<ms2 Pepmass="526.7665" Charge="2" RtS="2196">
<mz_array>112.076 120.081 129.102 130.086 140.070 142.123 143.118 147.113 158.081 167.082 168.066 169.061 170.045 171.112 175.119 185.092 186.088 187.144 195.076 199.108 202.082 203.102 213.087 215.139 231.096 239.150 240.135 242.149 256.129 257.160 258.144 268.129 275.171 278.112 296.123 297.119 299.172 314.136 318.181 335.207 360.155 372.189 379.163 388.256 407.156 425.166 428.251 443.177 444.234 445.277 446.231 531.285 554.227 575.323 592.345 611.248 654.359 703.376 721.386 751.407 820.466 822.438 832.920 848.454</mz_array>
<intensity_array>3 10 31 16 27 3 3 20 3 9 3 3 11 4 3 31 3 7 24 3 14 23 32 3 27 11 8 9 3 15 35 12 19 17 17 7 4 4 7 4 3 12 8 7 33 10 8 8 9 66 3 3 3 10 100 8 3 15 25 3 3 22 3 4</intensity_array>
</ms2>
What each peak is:
ion	m/z
y5	592.345
y4	445.277
y2-17	258.144
b2-18	213.087
y1-18	129.102
b2	231.096
y6	721.386
a2	203.102
y7	822.438
y1	147.113
y2	275.171
y1-17	130.086
y2-18	257.160
y6-18	703.376
y5-17	575.323
immonium F	120.081
int LQ	242.149
y4-17	428.251
b4-18	443.177
int FGL	318.181
y3	388.256
int GLQ	299.172
int GL	171.112
b3-18	314.136
int GL-28	143.118
Peptide: ETTEFGLQK (0.99)
Formula: C46H73N11O17; Error: -0.1 ppm; Protein match: Protein N-lysine methyltransferase METTL21A (METTL21A, Q8WXB1); Location: 8-16; Measured neutral mass: 1051.518 Da; Residues the ladder does not order: E1-T2

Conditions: The sample derives from Homo sapiens. Method used for fragmentation: HCD.